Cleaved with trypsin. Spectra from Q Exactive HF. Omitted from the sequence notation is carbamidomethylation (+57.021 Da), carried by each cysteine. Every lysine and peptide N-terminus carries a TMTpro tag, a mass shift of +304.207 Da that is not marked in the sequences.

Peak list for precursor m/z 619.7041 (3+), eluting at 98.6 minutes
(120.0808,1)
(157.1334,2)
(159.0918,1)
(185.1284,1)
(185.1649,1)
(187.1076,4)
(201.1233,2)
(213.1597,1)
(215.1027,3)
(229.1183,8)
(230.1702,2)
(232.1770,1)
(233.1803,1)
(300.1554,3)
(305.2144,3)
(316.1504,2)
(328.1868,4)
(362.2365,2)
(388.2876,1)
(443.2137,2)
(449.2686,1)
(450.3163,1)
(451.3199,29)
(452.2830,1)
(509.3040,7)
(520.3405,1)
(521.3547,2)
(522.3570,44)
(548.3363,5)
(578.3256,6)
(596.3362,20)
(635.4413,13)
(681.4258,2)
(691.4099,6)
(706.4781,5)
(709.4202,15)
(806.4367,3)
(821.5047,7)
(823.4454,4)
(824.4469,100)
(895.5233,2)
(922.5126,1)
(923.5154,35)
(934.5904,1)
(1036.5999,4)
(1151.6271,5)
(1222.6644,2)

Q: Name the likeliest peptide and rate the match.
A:
- GFSIDVLDALAK 99%

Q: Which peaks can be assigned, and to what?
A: 451.3199: y1 | 522.3570: y2 | 635.4413: y3 | 706.4781: y4 | 821.5047: y5 | 934.5904: y6 | 362.2365: b1 | 509.3040: b2 | 596.3362: b3 | 709.4202: b4 | 824.4469: b5 | 923.5154: b6 | 1036.5999: b7 | 1151.6271: b8 | 1222.6644: b9 | 578.3256: b3-H2O | 691.4099: b4-H2O | 806.4367: b5-H2O | 681.4258: a4 | 895.5233: a6 | 157.1334: int(AL-CO) | 185.1284: int(AL) | 185.1649: int(VL-CO) | 187.1076: int(DV-CO) | 201.1233: int(SI) | 213.1597: int(VL) | 215.1027: int(DV) | 229.1183: int(ID) | 300.1554: int(LDA) | 316.1504: int(SID) | 328.1868: int(IDV) | 443.2137: int(DVLD) | 120.0808: imm(F) | 305.2144: intact tag

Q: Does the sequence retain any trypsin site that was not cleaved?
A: The peptide contains none.

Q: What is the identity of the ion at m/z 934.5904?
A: m/z 934.5904 is assigned as y6, that is, the last 6 residues (LDALAK), charge 1+.

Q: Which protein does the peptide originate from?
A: Glutamate receptor ionotropic, delta-1 (Grid1, Q62640), residues 465 to 476.